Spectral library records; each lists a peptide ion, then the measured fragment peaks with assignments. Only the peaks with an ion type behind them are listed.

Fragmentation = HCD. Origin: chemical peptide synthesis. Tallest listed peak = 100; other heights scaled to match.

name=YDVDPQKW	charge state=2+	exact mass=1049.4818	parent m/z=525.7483
idx                 MZ                  Relative intensity  Ion
-------------------------------------------------------------------------------
1                   136.0758            100                 Imm-Y
2                   159.0917            11                  Imm-W
3                   187.1070            6                   int. DV-CO
4                   205.0984            9                   y1+
5                   215.1026            9                   int. DV
6                   226.1189            36                  int. PQ
7                   251.1025            50                  a2+
8                   279.0976            85                  b2+
9                   330.1299            5                   int. DVD
10                  333.1920            46                  y2+
11                  354.2138            48                  int. PQK
12                  378.1655            7                   b3+
13                  444.2261            4                   y3-NH3+
14                  469.2421            10                  int. DPQK
15                  493.1927            12                  b4+
16                  540.2903            5                   y4-H2O+
17                  558.3035            91                  y4+
18                  673.3309            22                  y5+
19                  772.4008            25                  y6+
20                  887.4263            28                  y7+
Match confidence: firm, 99%

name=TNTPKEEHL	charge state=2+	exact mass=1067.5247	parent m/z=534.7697
idx                 MZ                  Relative intensity  Ion
-------------------------------------------------------------------------------
1                   110.0714            19                  Imm-H
2                   188.1031            8                   a2+
3                   198.0874            4                   b2-H2O+
4                   199.0719            6                   b2-NH3+
5                   216.0979            97                  b2+
6                   226.1551            6                   int. PK
7                   267.1086            4                   int. EH
8                   269.1607            22                  y2+
9                   289.1508            6                   a3+
10                  299.1347            6                   b3-H2O+
11                  300.1181            5                   b3-NH3+
12                  317.1457            29                  b3+
13                  376.7007            18                  y6++
14                  380.1936            4                   y3-H2O+
15                  398.2035            12                  y3+
16                  418.2190            22                  y7-H2O++
17                  427.2244            30                  y7++
18                  460.2178            10                  b8-H2O++
19                  460.7135            11                  b8-NH3++
20                  469.2226            38                  b8++
21                  475.2404            11                  y8-H2O++
22                  475.7359            11                  y8-NH3++
23                  484.2439            19                  y8++
24                  509.2361            5                   y4-H2O+
25                  525.7649            51                  p-H2O++
26                  527.2466            11                  y4+
27                  621.2997            19                  int. PKEEH
28                  655.3409            10                  y5+
29                  671.3361            6                   b6+
30                  734.3839            7                   y6-H2O+
31                  752.3940            100                 y6+
32                  782.3646            4                   b7-H2O+
33                  800.3774            14                  b7+
34                  835.4297            4                   y7-H2O+
35                  853.4426            29                  y7+
36                  937.4399            5                   b8+
Match confidence: firm, 99%

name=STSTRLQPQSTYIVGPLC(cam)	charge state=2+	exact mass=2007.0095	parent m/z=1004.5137
idx                 MZ                  Relative intensity  Ion
-------------------------------------------------------------------------------
1                   127.0858            3                   int. GP-CO
2                   155.0808            8                   int. GP
3                   179.0483            19                  y1+
4                   183.1491            5                   int. PL-CO
5                   211.1432            8                   int. PL
6                   226.1176            3                   int. QP
7                   254.1495            3                   int. VGP
8                   268.1656            17                  int. GPL
9                   292.1338            10                  y2+
10                  367.2333            5                   int. IVGP
11                  389.1855            51                  y3+
12                  428.1959            3                   y4-H2O+
13                  446.2064            100                 y4+
14                  533.2621            4                   b5+
15                  545.2739            29                  y5+
16                  585.3040            3                   b11-H2O++
17                  658.3540            9                   y6+
18                  666.8288            7                   b12-H2O++
19                  675.8354            5                   b12++
20                  690.3432            3                   int. PQSTYI
21                  732.3756            6                   b13++
22                  732.8792            7                   b13++ 13C
23                  774.4106            34                  b7+
24                  821.4227            3                   y7+
25                  858.9471            4                   b16++
26                  995.4984            4                   p-H2O++
27                  1086.5580           4                   b10+
28                  1187.5939           4                   b11+
29                  1350.6598           12                  b12+
30                  1463.7488           26                  b13+
31                  1534.8209           11                  a14+
32                  1562.8159           64                  b14+
33                  1619.8381           29                  b15+
Match confidence: firm, 99%